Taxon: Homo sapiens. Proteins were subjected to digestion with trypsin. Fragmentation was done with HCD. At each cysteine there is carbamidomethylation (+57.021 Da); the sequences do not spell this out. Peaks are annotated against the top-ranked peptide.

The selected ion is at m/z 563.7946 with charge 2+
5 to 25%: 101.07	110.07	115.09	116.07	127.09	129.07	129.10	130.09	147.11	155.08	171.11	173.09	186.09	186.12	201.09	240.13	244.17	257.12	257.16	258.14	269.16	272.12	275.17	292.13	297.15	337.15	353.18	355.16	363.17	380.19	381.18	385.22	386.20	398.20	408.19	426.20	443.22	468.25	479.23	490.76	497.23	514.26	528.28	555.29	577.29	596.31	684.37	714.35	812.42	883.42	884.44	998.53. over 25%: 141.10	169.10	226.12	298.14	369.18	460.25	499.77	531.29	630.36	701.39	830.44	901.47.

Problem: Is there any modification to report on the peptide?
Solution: No, there is none to report.

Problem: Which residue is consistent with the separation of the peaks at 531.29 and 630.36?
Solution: That is a gap of 99.07, so it matches valine (V) (residue mass 99.07).

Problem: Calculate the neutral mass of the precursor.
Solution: 1125.575 Da [(m/z − 1.00728) × 2].

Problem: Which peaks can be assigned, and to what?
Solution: y7+ at 701.39; y5+ at 531.29; y8+ at 830.44; y6+ at 630.36; b3+ at 226.12; y9+ at 901.47; y4+ at 460.25; y10++ at 499.77; internal PA at 169.10; internal PAE at 298.14; internal PA-CO at 141.10; internal PAEA at 369.18; a4+ at 269.16; internal GP at 155.08; y2+ at 275.17; b4+ at 297.15; y2-NH3+ at 258.14; y1-H2O+ at 129.10; b5+ at 426.20; internal QQ at 257.12; y1+ at 147.11; b5-H2O+ at 408.19; y2-H2O+ at 257.16; internal GP-CO at 127.09; y8-H2O+ at 812.42; internal AE at 201.09; a2+ at 101.07; b6+ at 497.23; internal GPAE at 355.16; b2+ at 129.07; y3-NH3+ at 386.20; y5-NH3+ at 514.26; internal AV at 171.11; y1-NH3+ at 130.09; internal PAEAV at 468.25; internal AEA at 272.12; internal GQ at 186.09; a5+ at 398.20; y10-H2O++ at 490.76; y4-NH3+ at 443.22; y7-NH3+ at 684.37; precursor-NH3++ at 555.29; y11++ at 528.28; b7+ at 596.31; b6-H2O+ at 479.23; y10+ at 998.53; y9-NH3+ at 884.44; internal AE-CO at 173.09

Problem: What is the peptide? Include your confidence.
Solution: AGPAEAVAGQQK, very strong

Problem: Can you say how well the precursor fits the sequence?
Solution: The expected m/z is 563.7962, making the error -2.8 ppm.

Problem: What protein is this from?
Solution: HCLS1-binding protein 3 (HS1BP3, Q53T59), residues 350 to 361.

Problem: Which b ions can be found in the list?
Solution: b2, b3, b4, b5, b6 and b7.

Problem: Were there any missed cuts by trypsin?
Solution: Count: 0.